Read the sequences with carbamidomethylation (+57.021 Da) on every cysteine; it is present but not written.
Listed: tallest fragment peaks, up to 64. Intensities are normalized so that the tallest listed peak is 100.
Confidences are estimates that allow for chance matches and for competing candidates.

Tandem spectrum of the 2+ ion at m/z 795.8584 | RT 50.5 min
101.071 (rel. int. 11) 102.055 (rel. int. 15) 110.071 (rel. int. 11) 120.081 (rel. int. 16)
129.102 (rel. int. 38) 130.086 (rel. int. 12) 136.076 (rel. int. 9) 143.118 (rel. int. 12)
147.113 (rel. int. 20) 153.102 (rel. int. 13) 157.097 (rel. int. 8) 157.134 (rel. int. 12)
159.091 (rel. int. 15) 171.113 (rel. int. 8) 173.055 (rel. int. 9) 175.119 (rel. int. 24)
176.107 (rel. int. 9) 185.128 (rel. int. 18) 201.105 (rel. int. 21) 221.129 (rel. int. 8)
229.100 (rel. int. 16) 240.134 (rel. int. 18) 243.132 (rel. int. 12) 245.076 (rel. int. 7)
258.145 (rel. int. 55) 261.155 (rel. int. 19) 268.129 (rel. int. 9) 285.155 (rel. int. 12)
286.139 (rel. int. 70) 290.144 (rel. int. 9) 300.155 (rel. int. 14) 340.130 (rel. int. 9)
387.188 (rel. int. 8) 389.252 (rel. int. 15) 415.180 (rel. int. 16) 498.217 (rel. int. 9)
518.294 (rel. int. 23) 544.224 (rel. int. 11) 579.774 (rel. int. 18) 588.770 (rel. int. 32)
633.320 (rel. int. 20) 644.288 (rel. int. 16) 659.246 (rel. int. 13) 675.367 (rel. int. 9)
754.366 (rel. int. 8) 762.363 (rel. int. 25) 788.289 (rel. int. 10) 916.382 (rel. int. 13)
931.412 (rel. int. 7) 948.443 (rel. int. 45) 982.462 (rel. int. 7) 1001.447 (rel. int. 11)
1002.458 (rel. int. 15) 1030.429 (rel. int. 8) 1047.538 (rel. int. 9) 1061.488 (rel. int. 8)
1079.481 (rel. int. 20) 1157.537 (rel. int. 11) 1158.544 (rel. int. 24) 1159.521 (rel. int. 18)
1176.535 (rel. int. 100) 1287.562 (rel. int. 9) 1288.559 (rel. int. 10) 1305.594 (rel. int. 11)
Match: DGIEPMWEDEKNK
Chance of being right: 99%
Competing matches: none found
Modified residues: none | Formula: C68H103N17O25S | Bond coverage: 11 of 12 | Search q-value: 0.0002 | From protein: Eukaryotic translation initiation factor 4E (EIF4E, P06730) | Location: 96-108 | Taxon: Homo sapiens | Neutral mass: 1589.702 Da | Order not shown by the fragments: D1-G2
Assigned peaks: 102.055: E immonium | 129.102: y1-H2O | 130.086: y1-NH3 | 143.118: int. GI-CO | 147.113: y1 | 159.091: W immonium | 171.113: int. GI | 173.055: b2 | 201.105: int. PM-CO | 229.100: int. PM | 243.132: int. IE | 245.076: int. ED | 258.145: a3 | 261.155: y2 | 268.129: b3-H2O | 286.139: b3 | 300.155: int. GIE | 387.188: a4 | 389.252: y3 | 415.180: b4 | 518.294: y4 | 544.224: int. EPMW | 588.770: y9 2+ | 633.320: y5 | 644.288: y10-H2O 2+ | 659.246: int. PMWED | 762.363: y6 | 788.289: int. PMWEDE | 931.412: y7-NH3 | 948.443: y7 | 1079.481: y8 | 1176.535: y9 | 1287.562: y10-H2O | 1288.559: y10-NH3

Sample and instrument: The sample was prepared from Homo sapiens. For digestion, trypsin was used. Mass spectrometer: Q Exactive Plus. Fragmentation method: HCD.